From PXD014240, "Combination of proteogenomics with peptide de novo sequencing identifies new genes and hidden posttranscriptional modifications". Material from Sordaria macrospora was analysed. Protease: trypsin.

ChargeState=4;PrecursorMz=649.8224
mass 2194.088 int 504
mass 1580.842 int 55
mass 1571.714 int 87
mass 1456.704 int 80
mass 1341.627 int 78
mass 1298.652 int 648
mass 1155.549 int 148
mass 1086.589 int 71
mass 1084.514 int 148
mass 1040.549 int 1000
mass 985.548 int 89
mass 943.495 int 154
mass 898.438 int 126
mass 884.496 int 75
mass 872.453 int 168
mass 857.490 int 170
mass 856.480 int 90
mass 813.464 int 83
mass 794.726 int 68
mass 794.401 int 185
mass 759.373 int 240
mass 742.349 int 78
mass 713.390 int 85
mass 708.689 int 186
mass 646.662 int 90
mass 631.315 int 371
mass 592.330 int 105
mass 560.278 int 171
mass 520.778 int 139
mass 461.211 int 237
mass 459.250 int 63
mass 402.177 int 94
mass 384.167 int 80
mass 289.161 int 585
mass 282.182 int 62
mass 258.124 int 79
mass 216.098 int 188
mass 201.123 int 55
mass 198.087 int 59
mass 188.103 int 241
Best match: NTWAWGREPESNKPALQAVGDNR (0.99)
Formula: C112H170N36O36; Error: +1.0 ppm; Backbone bonds with an ion: 12 of 22; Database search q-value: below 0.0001
Peak assignments: a2 188.103; b2-H2O 198.087; b2 216.098; internal WA 258.124; internal PAL 282.182; y2 289.161; b3-H2O 384.167; b3 402.177; y4 461.211; y10^2 520.778; y5 560.278; y6 631.315; y18^3 646.662; y19^3 708.689; y7-NH3 742.349; y7 759.373; y21^3 794.401; y8 872.453; y9 943.495; y10 1040.549